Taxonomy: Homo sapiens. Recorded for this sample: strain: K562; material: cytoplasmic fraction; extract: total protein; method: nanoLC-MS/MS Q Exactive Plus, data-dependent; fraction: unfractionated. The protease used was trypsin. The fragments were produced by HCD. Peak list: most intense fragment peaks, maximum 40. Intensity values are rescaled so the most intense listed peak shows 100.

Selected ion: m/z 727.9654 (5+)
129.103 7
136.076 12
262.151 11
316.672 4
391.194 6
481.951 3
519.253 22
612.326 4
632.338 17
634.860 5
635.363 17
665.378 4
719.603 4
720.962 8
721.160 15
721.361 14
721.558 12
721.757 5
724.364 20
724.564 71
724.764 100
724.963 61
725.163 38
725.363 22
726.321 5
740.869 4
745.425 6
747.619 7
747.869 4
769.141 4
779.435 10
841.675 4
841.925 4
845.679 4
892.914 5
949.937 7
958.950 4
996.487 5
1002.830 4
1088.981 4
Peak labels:
262.15,y2
391.19,y3
519.25,y4
632.34,y5
316.67,y5++
745.43,y6
665.38,y11++
779.44,y13++
612.33,y15+++
892.91,b15-NH3++
949.94,b16-NH3++
1088.98,b18-NH3++
724.36,precursor-H2O^5
724.56,precursor-NH3^5
136.08,immonium Y
724.76,precursor-NH3^5 iso1
724.96,precursor-NH3^5 iso2
725.16,precursor-NH3^5 iso3
Peptide: QQEEKIEKMRAEDGENYDIKKQAEILQESR (fairly confident, 90%)
Formula: C152H251N45O56S
Precursor mass error: +0.3 ppm
Intensity explained: 72%
Cleavages seen: 8 of 29
Species: Homo sapiens